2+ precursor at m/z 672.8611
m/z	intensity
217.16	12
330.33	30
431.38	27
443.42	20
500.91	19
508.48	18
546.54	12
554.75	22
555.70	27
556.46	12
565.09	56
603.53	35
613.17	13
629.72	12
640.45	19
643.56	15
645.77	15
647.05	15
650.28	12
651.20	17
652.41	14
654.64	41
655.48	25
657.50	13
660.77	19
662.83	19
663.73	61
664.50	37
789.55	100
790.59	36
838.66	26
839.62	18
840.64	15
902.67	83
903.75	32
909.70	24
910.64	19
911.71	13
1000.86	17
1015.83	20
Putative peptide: SELLLDAGDQKR
Certainty: 99%
Precursor error: +2.3 ppm
Matched intensity: 57%
Backbone bonds with an ion: 8 of 11
Ion assignments: b_2 (217.16), b_3 (330.33), y_3 (431.38), b_4 (443.42), y_9 2+ (508.48), y_4 (546.54), b_5 (556.46), y_10 2+ (565.09), y_5 (603.53), y_11 2+ (629.72), a_6 (643.56), y_6-NH3 (657.50), parent-H2O 2+ (663.73), y_7 (789.55), y_7 13C (790.59), y_8 (902.67), y_8 13C (903.75), y_9 (1015.83)

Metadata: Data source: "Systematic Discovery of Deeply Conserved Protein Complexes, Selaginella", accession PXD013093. The sample is from Selaginella moellendorffii. Sample conditions: run type: fraction series; material: green tissue; extract: native protein extract, size exclusion chromatography; fraction: SEC fraction 20. enzyme=trypsin. Spectra from Orbitrap Fusion Lumos. Fragment tolerance: 0.5 m/z.